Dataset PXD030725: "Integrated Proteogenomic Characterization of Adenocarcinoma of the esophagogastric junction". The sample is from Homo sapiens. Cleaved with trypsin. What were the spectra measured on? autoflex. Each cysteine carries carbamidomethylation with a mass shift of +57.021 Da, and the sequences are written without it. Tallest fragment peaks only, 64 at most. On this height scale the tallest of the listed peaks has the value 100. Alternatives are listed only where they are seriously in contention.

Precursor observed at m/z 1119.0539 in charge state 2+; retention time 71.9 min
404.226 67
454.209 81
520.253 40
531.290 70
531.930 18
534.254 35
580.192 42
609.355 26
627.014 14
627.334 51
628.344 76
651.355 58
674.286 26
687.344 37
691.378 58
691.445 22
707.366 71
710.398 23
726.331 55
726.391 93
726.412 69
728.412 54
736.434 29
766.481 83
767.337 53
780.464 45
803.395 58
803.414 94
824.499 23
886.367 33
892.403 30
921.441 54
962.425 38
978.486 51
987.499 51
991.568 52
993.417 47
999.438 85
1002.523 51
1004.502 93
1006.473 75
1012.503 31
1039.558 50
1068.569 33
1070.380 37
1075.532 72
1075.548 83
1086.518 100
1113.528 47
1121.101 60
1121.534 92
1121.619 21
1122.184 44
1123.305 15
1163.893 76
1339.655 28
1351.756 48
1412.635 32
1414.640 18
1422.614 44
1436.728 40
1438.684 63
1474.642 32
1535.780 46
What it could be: {"AQSQLVVVGDAVALCSFGACGK": "90%"}
PTMs: only the fixed ones
Chemical formula: C95H157N27O31S2
Monoisotopic mass: 2236.0980 Da
Precursor mass error: -2.1 ppm
Share of listed intensity explained: 13%
Species: Homo sapiens
Observed mass: 2236.093 Da
Peak assignments:
mz,ion
627.334,b6
726.331,y7
726.412,b7
886.367,y8
999.438,y9
1068.569,b11
1351.756,b14
1412.635,y14